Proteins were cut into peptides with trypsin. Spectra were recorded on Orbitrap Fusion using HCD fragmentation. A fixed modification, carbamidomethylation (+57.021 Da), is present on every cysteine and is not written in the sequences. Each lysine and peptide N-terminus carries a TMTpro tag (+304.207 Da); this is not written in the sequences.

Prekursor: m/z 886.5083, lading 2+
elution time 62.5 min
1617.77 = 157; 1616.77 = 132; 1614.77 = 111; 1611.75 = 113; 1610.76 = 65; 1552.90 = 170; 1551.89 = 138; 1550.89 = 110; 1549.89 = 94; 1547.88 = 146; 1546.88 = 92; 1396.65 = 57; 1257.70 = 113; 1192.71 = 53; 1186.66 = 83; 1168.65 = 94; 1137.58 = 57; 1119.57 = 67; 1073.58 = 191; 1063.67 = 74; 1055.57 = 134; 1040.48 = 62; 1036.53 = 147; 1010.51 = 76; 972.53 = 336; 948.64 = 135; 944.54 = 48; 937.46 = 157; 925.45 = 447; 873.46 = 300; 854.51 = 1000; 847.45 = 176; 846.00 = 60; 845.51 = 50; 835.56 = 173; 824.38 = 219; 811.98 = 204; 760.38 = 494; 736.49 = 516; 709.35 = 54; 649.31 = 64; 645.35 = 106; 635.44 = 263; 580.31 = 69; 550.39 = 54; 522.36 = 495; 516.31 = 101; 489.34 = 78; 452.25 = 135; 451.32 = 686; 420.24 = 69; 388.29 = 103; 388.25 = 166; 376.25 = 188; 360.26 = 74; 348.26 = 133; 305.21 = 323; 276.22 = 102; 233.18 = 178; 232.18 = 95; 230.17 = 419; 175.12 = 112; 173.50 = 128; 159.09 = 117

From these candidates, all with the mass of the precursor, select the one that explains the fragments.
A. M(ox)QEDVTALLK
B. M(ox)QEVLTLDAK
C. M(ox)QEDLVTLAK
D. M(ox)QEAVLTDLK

(C)
b and y ions matched to peaks: 8 for A, 7 for B, 15 for C and 6 for D.

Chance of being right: 0.99
Fragment matches: intact tag at 305.21; y1 at 451.32; b1 at 452.25; b2-CH4SO at 516.31; y2 at 522.36; b2 at 580.31; y3 at 635.44; b3-CH4SO at 645.35; b3 at 709.35; y4 at 736.49; b4-CH4SO at 760.38; b4 at 824.38; y5 at 835.56; precursor-CH4SO++ at 854.51; b5-CH4SO at 873.46; b5 at 937.46; y6 at 948.64; b6-CH4SO at 972.53; b6 at 1036.53; y7 at 1063.67; b7-CH4SO at 1073.58; b7-H2O at 1119.57; b7 at 1137.58; b8-CH4SO at 1186.66; y8 at 1192.71; b9-CH4SO at 1257.70